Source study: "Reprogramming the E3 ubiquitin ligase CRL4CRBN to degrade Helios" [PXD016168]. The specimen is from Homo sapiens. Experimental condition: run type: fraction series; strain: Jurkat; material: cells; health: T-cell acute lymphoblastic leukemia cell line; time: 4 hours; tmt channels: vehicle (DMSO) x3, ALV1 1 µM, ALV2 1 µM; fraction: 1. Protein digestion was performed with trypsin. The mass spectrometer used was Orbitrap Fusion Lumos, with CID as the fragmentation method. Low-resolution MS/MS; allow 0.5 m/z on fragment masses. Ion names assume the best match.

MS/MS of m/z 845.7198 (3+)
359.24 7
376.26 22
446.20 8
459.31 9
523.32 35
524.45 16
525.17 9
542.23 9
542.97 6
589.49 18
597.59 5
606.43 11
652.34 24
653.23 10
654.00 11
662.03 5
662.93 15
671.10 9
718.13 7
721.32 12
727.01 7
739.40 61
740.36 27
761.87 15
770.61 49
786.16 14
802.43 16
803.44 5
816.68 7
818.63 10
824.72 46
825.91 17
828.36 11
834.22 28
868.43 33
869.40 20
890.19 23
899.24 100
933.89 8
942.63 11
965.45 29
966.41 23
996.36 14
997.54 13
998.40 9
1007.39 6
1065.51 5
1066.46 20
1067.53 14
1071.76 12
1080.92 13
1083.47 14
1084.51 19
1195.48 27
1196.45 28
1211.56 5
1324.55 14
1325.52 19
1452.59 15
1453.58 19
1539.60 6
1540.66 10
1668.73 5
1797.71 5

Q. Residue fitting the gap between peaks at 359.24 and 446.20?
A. Measured gap 86.96 versus residue mass 87.03: a match to serine (S).

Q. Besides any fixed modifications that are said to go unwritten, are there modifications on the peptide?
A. Yes, the peptide has a TMT 6/10/11-plex tag on the N-terminus, oxidation on M17 and a TMT 6/10/11-plex tag on K18.

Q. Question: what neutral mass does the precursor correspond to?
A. The expression (m/z − 1.00728) × 3 evaluates to 2534.138 Da.

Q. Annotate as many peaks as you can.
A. 376.26 y1, 523.32 y2, 652.34 y3, 739.40 y4, 868.43 y5, 996.36 y6, 1083.47 y7, 542.23 y7++, 1211.56 y8, 606.43 y8++, 671.10 y9++, 786.16 y11++, 359.24 b1, 446.20 b2, 802.43 b6, 965.45 b7, 1066.46 b8, 1195.48 b9, 1324.55 b10, 662.93 b10++, 1452.59 b11, 1539.60 b12, 770.61 b12++, 834.22 b13++, 899.24 b14++, 942.63 b15++, 1007.39 b16++, 721.32 y4-H2O, 1065.51 y7-H2O, 662.03 y9-H2O++, 589.49 b9-H2O++, 654.00 b10-H2O++, 524.45 y2 13C, 653.23 y3 13C, 740.36 y4 13C, 803.44 b6 13C, 869.40 y5 13C, 966.41 b7 13C, 1067.53 b8 13C

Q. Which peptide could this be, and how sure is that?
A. [TMT6plex]-ESPDGSYTEEQSQESEM[Oxidation]K[TMT6plex], very strong, 99%

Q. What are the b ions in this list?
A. b1, b2, b6, b7, b8, b9, b10, b11, b12, b13, b14, b15 and b16.

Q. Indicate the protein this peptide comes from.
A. Formin-binding protein 1 (FNBP1, Q96RU3), residues 516 to 533.

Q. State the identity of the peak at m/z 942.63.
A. m/z 942.63, ion b15++, the first 15 residues (ESPDGSYTEEQSQES), charge 2+.